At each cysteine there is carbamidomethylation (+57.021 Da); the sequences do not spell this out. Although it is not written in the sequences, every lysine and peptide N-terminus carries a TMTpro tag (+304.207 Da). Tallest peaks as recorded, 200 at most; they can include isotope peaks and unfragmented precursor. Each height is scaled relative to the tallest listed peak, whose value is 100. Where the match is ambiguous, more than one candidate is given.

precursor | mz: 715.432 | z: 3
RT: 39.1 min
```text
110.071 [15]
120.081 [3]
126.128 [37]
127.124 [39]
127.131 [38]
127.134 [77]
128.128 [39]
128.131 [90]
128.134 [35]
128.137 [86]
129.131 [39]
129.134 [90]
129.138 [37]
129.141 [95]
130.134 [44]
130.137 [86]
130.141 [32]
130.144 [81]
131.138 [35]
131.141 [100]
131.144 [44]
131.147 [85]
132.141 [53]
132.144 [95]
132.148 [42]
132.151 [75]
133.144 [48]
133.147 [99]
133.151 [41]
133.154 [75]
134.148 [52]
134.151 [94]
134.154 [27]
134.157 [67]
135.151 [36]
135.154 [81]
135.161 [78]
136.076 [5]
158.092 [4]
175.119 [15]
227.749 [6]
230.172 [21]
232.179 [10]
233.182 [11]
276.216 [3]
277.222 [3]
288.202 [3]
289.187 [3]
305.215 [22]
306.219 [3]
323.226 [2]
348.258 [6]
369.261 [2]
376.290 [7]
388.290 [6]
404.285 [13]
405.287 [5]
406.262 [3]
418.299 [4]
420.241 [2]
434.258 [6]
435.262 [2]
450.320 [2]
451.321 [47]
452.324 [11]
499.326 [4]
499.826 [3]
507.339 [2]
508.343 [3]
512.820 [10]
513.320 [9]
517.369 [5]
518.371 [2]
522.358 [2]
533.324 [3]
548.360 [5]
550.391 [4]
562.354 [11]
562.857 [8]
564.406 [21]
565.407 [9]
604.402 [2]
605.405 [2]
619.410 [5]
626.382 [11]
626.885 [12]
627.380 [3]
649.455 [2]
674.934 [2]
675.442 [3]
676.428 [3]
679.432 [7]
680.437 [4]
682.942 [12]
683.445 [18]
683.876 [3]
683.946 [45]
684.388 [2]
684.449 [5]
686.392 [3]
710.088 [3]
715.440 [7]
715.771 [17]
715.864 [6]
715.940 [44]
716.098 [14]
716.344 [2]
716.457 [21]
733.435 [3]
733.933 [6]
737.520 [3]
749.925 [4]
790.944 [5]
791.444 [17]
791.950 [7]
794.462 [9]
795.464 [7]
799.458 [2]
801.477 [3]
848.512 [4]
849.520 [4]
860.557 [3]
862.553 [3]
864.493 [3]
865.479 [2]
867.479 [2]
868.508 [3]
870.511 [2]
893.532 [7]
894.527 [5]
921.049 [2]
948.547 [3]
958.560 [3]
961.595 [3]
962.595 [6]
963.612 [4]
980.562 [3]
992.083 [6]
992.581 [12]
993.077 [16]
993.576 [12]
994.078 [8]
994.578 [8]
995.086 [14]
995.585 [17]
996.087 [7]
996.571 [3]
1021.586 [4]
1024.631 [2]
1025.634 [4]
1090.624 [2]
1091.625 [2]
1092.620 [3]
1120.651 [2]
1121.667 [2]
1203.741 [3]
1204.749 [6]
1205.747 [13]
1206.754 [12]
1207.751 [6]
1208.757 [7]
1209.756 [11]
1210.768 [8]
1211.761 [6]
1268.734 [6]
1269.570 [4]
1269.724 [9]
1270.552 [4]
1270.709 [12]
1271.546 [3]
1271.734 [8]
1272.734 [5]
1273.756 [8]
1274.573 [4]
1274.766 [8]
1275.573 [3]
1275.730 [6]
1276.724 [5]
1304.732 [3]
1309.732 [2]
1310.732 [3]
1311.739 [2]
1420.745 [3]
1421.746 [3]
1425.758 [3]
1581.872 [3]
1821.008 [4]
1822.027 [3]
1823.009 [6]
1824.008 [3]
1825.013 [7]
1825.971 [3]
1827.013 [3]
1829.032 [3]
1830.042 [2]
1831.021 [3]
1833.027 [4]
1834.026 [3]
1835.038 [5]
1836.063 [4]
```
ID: KGTEVQVDDIK, secure, 99%
PTMs: only the fixed ones
Intensity explained: 74%
Cleavages seen: 8 of 10
Source protein: RuvB-like 2 (RUVBL2, Q9Y230)
Measured neutral mass: 2143.274 Da
Order not fixed by the main ion series: G2-E4
Fragment annotation:
  131.14 reporter
  133.15 reporter
  132.14 reporter
  129.14 reporter
  134.15 reporter
  128.13 reporter
  129.13 reporter
  130.14 reporter
  128.14 reporter
  131.15 reporter
  135.15 reporter
  130.14 reporter
  135.16 reporter
  127.13 reporter
  133.15 reporter
  132.15 reporter
  134.16 reporter
  132.14 reporter
  134.15 reporter
  133.14 reporter
  451.32 y1
  130.13 reporter
  131.14 reporter
  132.15 reporter
  133.15 reporter
  128.13 reporter
  127.12 reporter
  129.13 reporter
  127.13 reporter
  129.14 reporter
  126.13 reporter
  135.15 reporter
  128.13 reporter
  131.14 reporter
  130.14 reporter
  134.15 reporter
  305.22 tag ion
  564.41 y2
  626.89 b6++ 13C
  452.32 y1 13C
  626.38 b6++
  562.35 b5++
  512.82 b4++
  794.46 y4
  565.41 y2 13C
  513.32 b4++ 13C
  562.86 b5++ 13C
  679.43 y3
  795.46 y4 13C
  893.53 y5
  790.94 b9++
  894.53 y5 13C
  680.44 y3 13C
  1021.59 y6
  737.52 b1
  733.44 b8++
  306.22 tag ion 13C
  1120.65 y7
  369.26 b1++
  1024.63 b4

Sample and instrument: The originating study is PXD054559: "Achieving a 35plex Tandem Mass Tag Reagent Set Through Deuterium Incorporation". organism=Homo sapiens. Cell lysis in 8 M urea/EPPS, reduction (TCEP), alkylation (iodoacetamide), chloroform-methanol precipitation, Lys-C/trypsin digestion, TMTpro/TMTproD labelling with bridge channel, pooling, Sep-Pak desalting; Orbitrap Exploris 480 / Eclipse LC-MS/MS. Conditions of this sample: material: cells. The protease here was trypsin. Dissociation method: HCD.